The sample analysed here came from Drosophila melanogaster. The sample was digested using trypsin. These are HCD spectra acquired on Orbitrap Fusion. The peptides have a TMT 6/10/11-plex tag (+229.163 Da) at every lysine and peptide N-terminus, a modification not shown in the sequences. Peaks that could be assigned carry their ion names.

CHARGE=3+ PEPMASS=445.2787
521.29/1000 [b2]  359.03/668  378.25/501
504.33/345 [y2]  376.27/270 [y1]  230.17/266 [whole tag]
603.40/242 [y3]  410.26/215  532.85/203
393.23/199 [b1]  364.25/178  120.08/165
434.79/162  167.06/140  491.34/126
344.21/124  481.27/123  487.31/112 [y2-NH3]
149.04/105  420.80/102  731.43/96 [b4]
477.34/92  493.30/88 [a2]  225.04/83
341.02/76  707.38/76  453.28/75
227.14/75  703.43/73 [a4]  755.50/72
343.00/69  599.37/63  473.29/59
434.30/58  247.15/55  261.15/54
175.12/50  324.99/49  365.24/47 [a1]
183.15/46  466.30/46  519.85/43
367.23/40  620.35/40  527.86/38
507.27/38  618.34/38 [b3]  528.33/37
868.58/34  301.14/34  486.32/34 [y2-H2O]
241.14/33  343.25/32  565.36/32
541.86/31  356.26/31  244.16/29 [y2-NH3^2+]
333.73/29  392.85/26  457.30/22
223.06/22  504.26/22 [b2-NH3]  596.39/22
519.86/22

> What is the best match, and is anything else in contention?
YQPLVQK
Assignment confidence: firm

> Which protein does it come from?
Probable transaldolase (Taldo, Q9W1G0), residues 58 to 64.

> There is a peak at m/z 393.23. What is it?
The peak at m/z 393.23 belongs to b1, i.e. the first residue (Y), charge 1+.

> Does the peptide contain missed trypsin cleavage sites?
It has none.